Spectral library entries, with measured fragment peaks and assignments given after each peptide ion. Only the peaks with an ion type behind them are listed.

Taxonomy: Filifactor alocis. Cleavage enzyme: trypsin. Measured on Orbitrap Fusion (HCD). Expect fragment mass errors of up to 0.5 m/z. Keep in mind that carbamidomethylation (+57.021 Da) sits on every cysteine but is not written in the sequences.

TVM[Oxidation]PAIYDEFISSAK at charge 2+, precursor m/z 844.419
m=147.15 i=53 = y1 | m=173.05 i=230 = a2 | m=201.07 i=360 = b2 | m=330.19 i=53 = b3-H2O |
m=348.07 i=339 = b3 | m=392.20 i=163 = y4 | m=505.34 i=67 = y5 | m=629.29 i=45 = b6 |
m=652.24 i=96 = y6 | m=735.28 i=47 = y13-H2O^2 | m=744.57 i=324 = y13^2 | m=781.43 i=98 = y7 |
m=782.35 i=46 = y7 iso1 | m=896.33 i=195 = y8 | m=897.37 i=82 = y8 iso1 | m=1042.50 i=50 = y9-NH3 |
m=1059.37 i=418 = y9 | m=1172.42 i=236 = y10 | m=1243.51 i=102 = y11 | m=1340.52 i=999 = y12 |
m=1341.50 i=732 = y12 iso1
How sure: confident, 99%

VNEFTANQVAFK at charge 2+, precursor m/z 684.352
m=147.12 i=239 = y1 | m=186.05 i=185 = a2 | m=197.08 i=247 = b2-NH3 | m=214.06 i=618 = b2 |
m=294.15 i=171 = y2 | m=315.13 i=77 = a3 | m=326.03 i=205 = b3-NH3 | m=343.11 i=530 = b3 |
m=365.12 i=403 = y3 | m=464.29 i=127 = y4 | m=504.26 i=81 = y9-H2O^2 | m=575.26 i=95 = y5-NH3 |
m=592.31 i=99 = y5 | m=706.32 i=322 = y6 | m=707.36 i=103 = y6 iso1 | m=777.36 i=566 = y7 |
m=778.33 i=244 = y7 iso1 | m=861.33 i=77 = y8-NH3 | m=878.37 i=915 = y8 | m=879.29 i=450 = y8 iso1 |
m=1025.41 i=999 = y9 | m=1026.34 i=385 = y9 iso1 | m=1136.40 i=71 = y10-H2O | m=1137.48 i=105 = y10-NH3 |
m=1154.37 i=480 = y10 | m=1155.46 i=310 = y10 iso1
How sure: confident, 99%